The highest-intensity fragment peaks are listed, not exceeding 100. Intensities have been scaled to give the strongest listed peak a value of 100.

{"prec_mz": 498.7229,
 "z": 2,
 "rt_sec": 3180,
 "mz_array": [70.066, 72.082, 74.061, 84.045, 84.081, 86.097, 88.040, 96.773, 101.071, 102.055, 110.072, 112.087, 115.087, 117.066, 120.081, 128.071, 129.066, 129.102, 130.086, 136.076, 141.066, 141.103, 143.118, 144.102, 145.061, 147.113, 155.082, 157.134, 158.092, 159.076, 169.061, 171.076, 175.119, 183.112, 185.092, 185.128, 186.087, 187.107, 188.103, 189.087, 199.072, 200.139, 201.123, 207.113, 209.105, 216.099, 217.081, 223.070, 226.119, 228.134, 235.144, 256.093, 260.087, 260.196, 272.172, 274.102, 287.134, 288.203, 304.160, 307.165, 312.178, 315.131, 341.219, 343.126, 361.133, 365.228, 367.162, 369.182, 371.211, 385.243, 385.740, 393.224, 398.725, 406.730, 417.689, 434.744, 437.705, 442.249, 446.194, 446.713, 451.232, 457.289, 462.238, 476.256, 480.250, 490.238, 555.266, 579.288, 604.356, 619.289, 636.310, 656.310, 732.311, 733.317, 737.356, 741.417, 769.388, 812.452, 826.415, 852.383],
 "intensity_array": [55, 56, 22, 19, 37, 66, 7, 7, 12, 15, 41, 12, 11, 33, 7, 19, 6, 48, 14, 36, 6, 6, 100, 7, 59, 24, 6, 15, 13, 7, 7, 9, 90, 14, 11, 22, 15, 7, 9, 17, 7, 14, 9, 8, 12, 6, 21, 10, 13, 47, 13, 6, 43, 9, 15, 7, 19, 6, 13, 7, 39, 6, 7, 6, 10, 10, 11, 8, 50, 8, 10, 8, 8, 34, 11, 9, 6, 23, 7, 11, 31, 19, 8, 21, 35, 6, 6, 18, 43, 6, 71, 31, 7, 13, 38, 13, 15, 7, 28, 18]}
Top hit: SGDTGQFER
Estimated probability: 99%
Chemical formula: C40H61N13O17; Explained intensity: 30%; Specificity: one end was not made by the enzyme; Residues the ladder does not order: S1-G2
Fragment assignments:
  74.061 T immonium
  84.045 E-H2O immonium
  88.040 D immonium
  101.071 Q immonium
  102.055 E immonium
  112.087 R-NH3 immonium
  117.066 a2
  120.081 F immonium
  145.061 b2
  158.092 y1-NH3
  175.119 y1
  256.093 internal-GDT-H2O
  260.087 b3
  274.102 internal-GDT
  287.134 y2-NH3
  304.160 y2
  343.126 b4-H2O
  361.133 b4
  369.182 y6^2
  417.689 y7-H2O^2
  451.232 y3
  579.288 y4
  619.289 y5-NH3
  636.310 y5
  737.356 y6
  852.383 y7

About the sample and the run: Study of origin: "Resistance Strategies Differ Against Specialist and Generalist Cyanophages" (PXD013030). Conditions of this sample: organism: Synechococcus; treatment: cyanophage infection. Enzyme: trypsin. Fragmentation: HCD; instrument: Q Exactive.